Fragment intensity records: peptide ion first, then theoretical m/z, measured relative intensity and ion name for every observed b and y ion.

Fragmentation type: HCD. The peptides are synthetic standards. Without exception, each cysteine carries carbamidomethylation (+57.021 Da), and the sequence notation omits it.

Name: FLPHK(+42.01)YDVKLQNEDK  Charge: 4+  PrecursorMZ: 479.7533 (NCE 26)
147.113;20[y1]  261.160;70[b2]  262.140;40[y2]
373.688;10[y6++]  437.735;30[y7++]  487.269;230[y8++]
505.225;20[y4]  520.267;100[y12+++]  544.783;10[y9++]
552.618;999[y13+++]  590.312;40[y14+++]  626.314;20[y10++]
633.284;20[y5]  711.367;80[y11++]  746.368;80[y6]
779.897;50[y12++]  874.463;10[y7]

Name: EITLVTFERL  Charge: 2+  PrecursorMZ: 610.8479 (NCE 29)
243.134;220[b2]  288.203;60[y2]  344.182;200[b3]
382.719;10[y6++]  417.246;60[y3]  439.261;280[y7++]
457.266;80[b4]  556.334;30[b5]  564.314;220[y4]
665.362;999[y5]  764.430;699[y6]  877.514;230[y7]
978.562;480[y8]

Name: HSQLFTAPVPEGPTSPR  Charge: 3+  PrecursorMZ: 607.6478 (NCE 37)
175.119;120[y1]  225.098;60[b2]  272.172;80[y2]
279.156;20[y5++]  307.158;20[b5++]  307.666;10[y6++]
353.157;100[b3]  357.682;50[b6++]  359.204;50[y3]
372.188;10[y7++]  393.201;20[b7++]  420.714;290[y8++]
460.251;60[y4]  466.241;250[b4]  557.304;190[y5]
613.309;120[b5]  614.326;889[y6]  678.351;40[y13++]
714.357;90[b6]  743.368;330[y7]  775.386;20[b15++]
785.394;380[b7]  840.421;999[y8]  842.439;50[y16++]
882.447;20[b8]  939.489;40[y9]  981.515;30[b9]
1036.542;110[y10]

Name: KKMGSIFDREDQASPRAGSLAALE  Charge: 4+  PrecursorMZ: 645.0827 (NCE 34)
129.102;539[b2++]  148.060;999[y1]  257.197;160[b2]
261.145;450[y2]  332.182;20[y3]  388.238;70[b3]
445.259;10[b4]  532.291;20[b5]  596.811;10[b10++]
654.324;100[b11++]  682.680;20[y19+++]  688.009;120[b19+++]
718.354;20[b12++]  725.704;320[b20+++]  730.698;100[y21+++]
749.383;799[b21+++]  753.872;20[b13++]  773.062;829[b22+++]
774.378;90[y22+++]  797.388;10[b14++]  810.757;30[b23+++]
835.926;10[y16++]  893.440;30[y17++]  907.471;20[b8]
966.974;40[y18++]  1023.516;20[y19++]  1031.510;220[b19++]
1088.052;70[b20++]  1095.543;70[y21++]  1123.571;140[b21++]
1159.089;120[b22++]

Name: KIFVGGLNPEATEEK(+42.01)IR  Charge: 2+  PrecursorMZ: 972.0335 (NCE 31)
175.119;50[y1]  389.255;40[b3]  488.323;80[b4]
557.791;50[y9++]  587.351;40[y4]  715.450;60[b7]
817.441;60[y6]  829.493;130[b8]  888.479;170[y7]
1114.574;999[y9]  1228.617;380[y10]  1341.701;60[y11]
1398.722;160[y12]  1455.744;519[y13]  1554.812;140[y14]
1701.881;80[y15]

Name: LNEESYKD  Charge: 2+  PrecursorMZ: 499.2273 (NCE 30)
134.045;200[y1]  228.134;649[b2]  262.140;539[y2]
357.177;110[b3]  425.203;220[y3]  442.685;40[y7++]
512.235;549[y4]  641.278;390[y5]  770.320;919[y6]
884.363;999[y7]

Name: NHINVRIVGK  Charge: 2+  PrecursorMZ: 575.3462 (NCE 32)
147.113;170[y1]  204.134;170[y2]  252.109;999[b2]
303.203;50[y3]  365.193;250[b3]  367.706;40[b6++]
424.248;50[b7++]  473.783;110[b8++]  479.236;50[b4]
502.293;40[b9++]  518.325;360[y9++]  572.388;60[y5]
671.456;80[y6]  734.406;40[b6]  785.499;629[y7]
847.490;40[b7]  898.583;819[y8]  946.558;80[b8]
1003.580;50[b9]  1035.642;30[y9]

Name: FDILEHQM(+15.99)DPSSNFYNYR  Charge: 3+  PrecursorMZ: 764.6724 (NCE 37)
175.119;420[y1]  263.103;569[b2]  338.182;160[y2]
376.187;180[b3]  452.225;260[y3]  573.250;40[b9++]
615.289;629[y4]  755.372;120[b6]  762.357;470[y5]
876.400;390[y6]  963.432;400[y7]  1050.464;300[y8]
1145.493;190[b9]  1147.517;999[y9]

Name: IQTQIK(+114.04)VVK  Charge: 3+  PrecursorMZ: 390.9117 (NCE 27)
147.113;999[y1]  173.128;140[y3++]  242.150;759[b2]
246.181;649[y2]  343.198;260[b3]  345.250;579[y3]
465.293;100[y7++]  471.256;290[b4]  584.340;140[b5]
587.388;799[y4]  700.472;440[y5]

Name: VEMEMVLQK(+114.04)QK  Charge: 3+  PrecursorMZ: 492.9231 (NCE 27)
147.113;140[y1]  229.118;539[b2]  275.171;140[y2]
323.188;40[y4++]  360.159;200[b3]  379.730;210[y5++]
429.264;40[y6++]  489.201;320[b4]  494.784;90[y7++]
517.309;689[y3]  559.305;70[y8++]  620.242;490[b5]
624.826;310[y9++]  645.368;939[y4]  689.347;120[y10++]
719.310;310[b6]  758.452;999[y5]  832.394;40[b7]
857.520;280[y6]  988.561;250[y7]  1117.603;70[y8]

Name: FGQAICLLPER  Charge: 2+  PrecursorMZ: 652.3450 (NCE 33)
175.119;160[y1]  205.097;120[b2]  304.162;20[y2]
333.156;440[b3]  394.210;20[y6++]  401.214;819[y3]
404.193;300[b4]  450.752;10[y7++]  514.298;300[y4]
517.277;50[b5]  627.382;230[y5]  677.308;20[b6]
787.413;999[y6]  790.392;20[b7]  900.497;539[y7]
971.534;460[y8]  1099.593;30[y9]  1156.614;70[y10]

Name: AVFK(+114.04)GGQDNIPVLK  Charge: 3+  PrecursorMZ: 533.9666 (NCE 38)
147.113;180[y1]  171.113;200[b2]  228.663;30[y4++]
260.197;380[y2]  318.181;10[b3]  359.265;60[y3]
456.318;999[y4]  560.319;10[b4]  569.402;70[y5]
641.859;30[y11++]  683.445;60[y6]  798.472;80[y7]
917.448;10[b8]  926.531;10[y8]  983.552;40[y9]
1031.490;20[b9]  1040.573;210[y10]

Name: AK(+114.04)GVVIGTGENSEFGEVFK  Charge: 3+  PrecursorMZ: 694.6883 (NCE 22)
147.113;220[y1]  294.181;340[y2]  314.182;190[b2]
393.250;210[y3]  420.751;140[b8++]  470.272;240[b4]
513.783;90[b10++]  522.292;90[y4]  528.753;110[y9++]
569.341;689[b5]  570.804;180[b11++]  579.314;529[y5]
614.320;290[b12++]  621.786;100[y11++]  672.309;210[y12++]
678.841;130[b13++]  682.425;999[b6]  700.820;260[y13++]
726.382;999[y6]  739.446;390[b7]  757.362;260[y14++]
806.896;160[y15++]  840.494;310[b8]  855.425;659[y7]
856.430;210[y16++]  897.515;160[b9]  942.457;819[y8]
1026.558;240[b10]  1056.500;809[y9]  1185.542;190[y10]
1242.564;320[y11]